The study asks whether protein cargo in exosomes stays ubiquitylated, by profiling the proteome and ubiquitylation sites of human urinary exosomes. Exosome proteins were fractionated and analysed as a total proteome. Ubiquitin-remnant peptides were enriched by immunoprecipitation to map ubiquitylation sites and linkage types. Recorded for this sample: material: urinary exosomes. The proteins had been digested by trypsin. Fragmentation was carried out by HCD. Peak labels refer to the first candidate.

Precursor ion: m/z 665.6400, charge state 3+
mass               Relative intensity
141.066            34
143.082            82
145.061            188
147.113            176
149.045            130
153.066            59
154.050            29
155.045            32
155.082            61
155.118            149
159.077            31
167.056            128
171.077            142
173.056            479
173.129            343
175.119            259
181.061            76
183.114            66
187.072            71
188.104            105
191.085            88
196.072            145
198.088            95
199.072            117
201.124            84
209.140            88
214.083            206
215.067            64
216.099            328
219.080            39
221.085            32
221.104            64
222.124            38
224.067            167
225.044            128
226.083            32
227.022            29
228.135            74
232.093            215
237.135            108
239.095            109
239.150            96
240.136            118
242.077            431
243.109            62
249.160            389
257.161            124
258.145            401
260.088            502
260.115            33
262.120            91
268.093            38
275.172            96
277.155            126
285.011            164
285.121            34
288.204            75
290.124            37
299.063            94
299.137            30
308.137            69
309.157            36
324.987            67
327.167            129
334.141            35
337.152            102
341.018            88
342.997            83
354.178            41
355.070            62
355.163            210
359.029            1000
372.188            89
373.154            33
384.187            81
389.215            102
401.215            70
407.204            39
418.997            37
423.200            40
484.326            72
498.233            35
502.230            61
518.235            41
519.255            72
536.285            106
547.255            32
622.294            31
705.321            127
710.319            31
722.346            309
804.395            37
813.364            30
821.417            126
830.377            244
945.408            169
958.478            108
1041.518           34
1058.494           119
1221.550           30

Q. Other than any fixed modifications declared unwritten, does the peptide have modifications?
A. Yes. To be listed: oxidation on M10.

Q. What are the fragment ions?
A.
147.113 y1
275.172 y2
389.215 y3
536.285 y4
722.346 y6
821.417 y7
958.478 y8
173.056 b2
260.088 b3
257.161 y2-18
258.145 y2-17
372.188 y3-17
519.255 y4-17
705.321 y6-17
804.395 y7-17
1041.518 y9-64
155.045 b2-18
242.077 b3-18
355.163 b4-18
145.061 a2
232.093 a3
334.141 internal GEF
423.200 internal HVGE

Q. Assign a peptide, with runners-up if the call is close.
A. DGSINTSQSM(ox)HVGEFNQK (90%)

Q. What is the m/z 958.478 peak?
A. m/z 958.478, ion y8, the last 8 residues (HVGEFNQK), charge 1+.

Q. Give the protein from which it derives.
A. Solute carrier family 12 member 1 (SLC12A1, Q13621), residues 877 to 894.

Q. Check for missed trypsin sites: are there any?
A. None were missed.

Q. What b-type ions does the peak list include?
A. b2 and b3.